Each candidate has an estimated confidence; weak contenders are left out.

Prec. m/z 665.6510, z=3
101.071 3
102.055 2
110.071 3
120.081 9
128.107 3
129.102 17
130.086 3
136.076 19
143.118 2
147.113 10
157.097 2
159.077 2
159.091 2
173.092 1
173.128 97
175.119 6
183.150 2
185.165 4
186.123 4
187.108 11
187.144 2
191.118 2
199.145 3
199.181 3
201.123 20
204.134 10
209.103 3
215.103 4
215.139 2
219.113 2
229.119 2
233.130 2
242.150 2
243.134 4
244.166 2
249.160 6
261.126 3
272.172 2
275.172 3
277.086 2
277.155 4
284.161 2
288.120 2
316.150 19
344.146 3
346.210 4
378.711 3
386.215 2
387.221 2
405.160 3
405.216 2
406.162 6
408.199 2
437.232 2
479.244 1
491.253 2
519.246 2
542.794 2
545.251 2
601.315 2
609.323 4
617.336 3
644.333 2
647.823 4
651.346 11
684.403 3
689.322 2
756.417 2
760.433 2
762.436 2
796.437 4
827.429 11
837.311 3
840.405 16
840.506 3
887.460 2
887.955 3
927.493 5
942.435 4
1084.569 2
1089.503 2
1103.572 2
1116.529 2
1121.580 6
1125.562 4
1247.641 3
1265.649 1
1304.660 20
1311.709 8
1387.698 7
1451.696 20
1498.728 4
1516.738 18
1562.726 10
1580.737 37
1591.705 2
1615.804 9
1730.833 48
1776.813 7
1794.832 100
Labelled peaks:
147.113,y1 +K
204.134,y2 +G
275.172,y3 +A
346.210,y4 +A
684.403,y7 +PLQ
840.506,y8 +R
1084.569,y10 +ED
542.794,y10++
1247.641,y11 +Y
1304.660,y12 +G
1451.696,y13 +M(ox)
1580.737,y14 +E
840.405,y15++ +V
1794.832,y16 +D
201.123,b2 +SI
316.150,b3 +D
129.102,y1-H2O
130.086,y1-NH3
186.123,y2-H2O
187.108,y2-NH3
1387.698,y13-CH4SO
1516.738,y14-CH4SO
1562.726,y14-H2O
1615.804,y15-CH4SO
1730.833,y16-CH4SO
1776.813,y16-H2O
173.128,a2
215.103,int DV
229.119,int ID
242.150,int LQ
277.086,int EM(ox)
344.146,int DVE
101.071,Q immonium
102.055,E immonium
136.076,Y immonium
Ranking:
- SIDVEM(ox)GYEDRPLQAAGK: 0.90
Modifications: oxidation on M6
Calculated monoisotopic mass: 1993.9415 Da
Precursor mass error: -5.2 ppm
Explained intensity: 73%
Bond coverage: 13 of 17
Protein: Nuclear matrix constituent protein 1 isoform X1 (LOC107793731, A0A1S4A4Y2)
Precursor neutral mass: 1993.931 Da

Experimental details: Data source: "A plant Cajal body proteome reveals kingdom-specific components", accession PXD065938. Origin (species): Nicotiana benthamiana. Experimental condition: material: leaf nuclear fractions and isolated Cajal bodies; extract: fluorescence-activated sorted nuclei and particles, crosslink reversed; method: label-free, Orbitrap Exploris 480, top20 HCD; pooled peak list. Digestion enzyme: trypsin. Note that fragments of known charge are reported as if singly charged.